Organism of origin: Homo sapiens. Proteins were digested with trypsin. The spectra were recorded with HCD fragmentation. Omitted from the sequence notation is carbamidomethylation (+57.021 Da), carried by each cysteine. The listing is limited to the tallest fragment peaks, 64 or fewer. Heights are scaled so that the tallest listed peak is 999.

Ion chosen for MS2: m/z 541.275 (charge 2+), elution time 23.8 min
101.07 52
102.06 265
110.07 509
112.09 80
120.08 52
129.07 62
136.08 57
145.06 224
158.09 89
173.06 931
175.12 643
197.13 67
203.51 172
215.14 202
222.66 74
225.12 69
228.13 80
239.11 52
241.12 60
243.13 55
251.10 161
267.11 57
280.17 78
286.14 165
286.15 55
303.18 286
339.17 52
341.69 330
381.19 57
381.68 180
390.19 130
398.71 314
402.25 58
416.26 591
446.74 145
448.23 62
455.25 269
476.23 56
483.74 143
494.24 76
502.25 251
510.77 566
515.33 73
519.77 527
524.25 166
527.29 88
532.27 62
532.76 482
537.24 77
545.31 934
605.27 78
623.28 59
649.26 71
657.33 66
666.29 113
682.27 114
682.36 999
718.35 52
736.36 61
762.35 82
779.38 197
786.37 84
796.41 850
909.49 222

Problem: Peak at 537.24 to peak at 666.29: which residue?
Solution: The gap amounts to 129.05; the matching residue is glutamate (E) at residue mass 129.04.

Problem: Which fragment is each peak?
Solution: 175.12 is y1, 303.18 is y2, 416.26 is y3, 545.31 is y4, 682.36 is y5, 341.69 is y5²⁺, 796.41 is y6, 398.71 is y6²⁺, 909.49 is y7, 455.25 is y7²⁺, 173.06 is b1, 286.14 is b2, 537.24 is b4, 666.29 is b5, 158.09 is y1-NH3, 286.15 is y2-NH3, 527.29 is y4-H2O, 446.74 is y7-NH3²⁺, 649.26 is b5-NH3, 145.06 is a1, 532.27 is parent-H2O²⁺, 532.76 is parent-NH3²⁺, 215.14 is internal-EI-CO, 225.12 is internal-EI-H2O, 228.13 is internal-LN, 239.11 is internal-HE-CO, 243.13 is internal-EI, 267.11 is internal-HE, 494.24 is internal-LNHE, 101.07 is immonium Q, 102.06 is immonium E, 110.07 is immonium H, 112.09 is immonium R-NH3

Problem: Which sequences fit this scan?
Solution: [+43.0058]-ELNHEIQR - 99%

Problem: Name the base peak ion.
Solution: You are looking at y5 at m/z 682.36, which corresponds to the last 5 residues (HEIQR), charge 1+.